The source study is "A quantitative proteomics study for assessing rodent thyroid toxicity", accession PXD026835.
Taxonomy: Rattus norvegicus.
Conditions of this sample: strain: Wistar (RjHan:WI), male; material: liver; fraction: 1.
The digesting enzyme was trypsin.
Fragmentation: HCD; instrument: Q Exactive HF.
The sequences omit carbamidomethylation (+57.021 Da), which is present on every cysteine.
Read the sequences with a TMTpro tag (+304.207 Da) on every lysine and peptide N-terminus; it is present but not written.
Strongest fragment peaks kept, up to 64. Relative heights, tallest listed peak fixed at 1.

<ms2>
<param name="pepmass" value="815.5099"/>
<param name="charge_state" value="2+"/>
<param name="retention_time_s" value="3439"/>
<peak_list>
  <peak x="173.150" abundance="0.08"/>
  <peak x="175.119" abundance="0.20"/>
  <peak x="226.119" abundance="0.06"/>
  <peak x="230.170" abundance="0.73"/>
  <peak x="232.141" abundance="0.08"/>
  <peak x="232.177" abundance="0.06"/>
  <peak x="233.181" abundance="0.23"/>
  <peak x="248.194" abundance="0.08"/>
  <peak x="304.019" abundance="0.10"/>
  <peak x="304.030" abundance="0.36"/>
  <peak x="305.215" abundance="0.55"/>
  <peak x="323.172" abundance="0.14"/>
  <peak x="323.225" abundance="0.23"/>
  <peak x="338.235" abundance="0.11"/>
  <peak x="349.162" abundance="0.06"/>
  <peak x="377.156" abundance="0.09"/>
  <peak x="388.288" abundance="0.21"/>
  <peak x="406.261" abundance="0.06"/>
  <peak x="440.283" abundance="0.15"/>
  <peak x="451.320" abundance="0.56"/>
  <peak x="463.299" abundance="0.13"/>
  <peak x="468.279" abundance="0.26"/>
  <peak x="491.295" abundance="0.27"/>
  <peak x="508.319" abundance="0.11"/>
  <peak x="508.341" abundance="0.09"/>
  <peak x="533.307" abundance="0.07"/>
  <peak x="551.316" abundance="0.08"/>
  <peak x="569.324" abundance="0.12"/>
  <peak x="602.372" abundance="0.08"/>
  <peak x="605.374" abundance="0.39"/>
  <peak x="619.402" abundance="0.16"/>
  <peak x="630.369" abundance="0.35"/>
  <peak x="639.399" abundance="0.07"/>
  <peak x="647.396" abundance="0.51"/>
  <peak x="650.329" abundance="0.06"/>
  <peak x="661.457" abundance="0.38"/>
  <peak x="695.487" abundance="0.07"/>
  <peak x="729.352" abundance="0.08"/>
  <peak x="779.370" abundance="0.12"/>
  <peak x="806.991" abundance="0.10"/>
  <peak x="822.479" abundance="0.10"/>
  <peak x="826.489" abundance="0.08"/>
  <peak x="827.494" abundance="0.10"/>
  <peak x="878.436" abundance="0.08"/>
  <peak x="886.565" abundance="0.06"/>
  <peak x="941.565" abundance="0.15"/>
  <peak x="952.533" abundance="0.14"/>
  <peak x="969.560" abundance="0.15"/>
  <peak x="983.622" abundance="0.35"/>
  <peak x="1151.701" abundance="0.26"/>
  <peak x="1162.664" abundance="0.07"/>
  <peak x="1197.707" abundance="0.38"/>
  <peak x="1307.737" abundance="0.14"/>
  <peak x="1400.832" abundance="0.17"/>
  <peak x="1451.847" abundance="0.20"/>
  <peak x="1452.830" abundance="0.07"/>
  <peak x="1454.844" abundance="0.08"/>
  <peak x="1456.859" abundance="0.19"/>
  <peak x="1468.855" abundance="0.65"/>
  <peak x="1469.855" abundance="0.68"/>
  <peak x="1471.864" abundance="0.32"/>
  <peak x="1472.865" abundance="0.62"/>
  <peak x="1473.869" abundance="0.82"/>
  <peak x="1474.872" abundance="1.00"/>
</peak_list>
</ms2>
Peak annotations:
m/z 451.320: y1
m/z 661.457: y3
m/z 886.565: y5
m/z 983.622: y6
m/z 491.295: b1
m/z 647.396: b2
m/z 969.560: b5
m/z 630.369: b2-NH3
m/z 952.533: b5-NH3
m/z 1162.664: b7-NH3
m/z 463.299: a1
m/z 619.402: a2
m/z 941.565: a5
m/z 806.991: parent-NH3^2+
m/z 323.172: PPQ internal
m/z 533.307: PPQPI internal
m/z 305.215: intact tag
Peptide candidates: {"WRPPQPIK": "almost certain"}
Modifications: only the fixed ones
Mass error: +2.5 ppm
Backbone bonds with an ion: 5 of 7
From protein: Carbonic anhydrase 3 (Ca3, P14141)
Protein positions: 244-251
Species: Rattus norvegicus
Observed mass: 1629.005 Da
Order not fixed by the main ion series: P4-Q5, P6-I7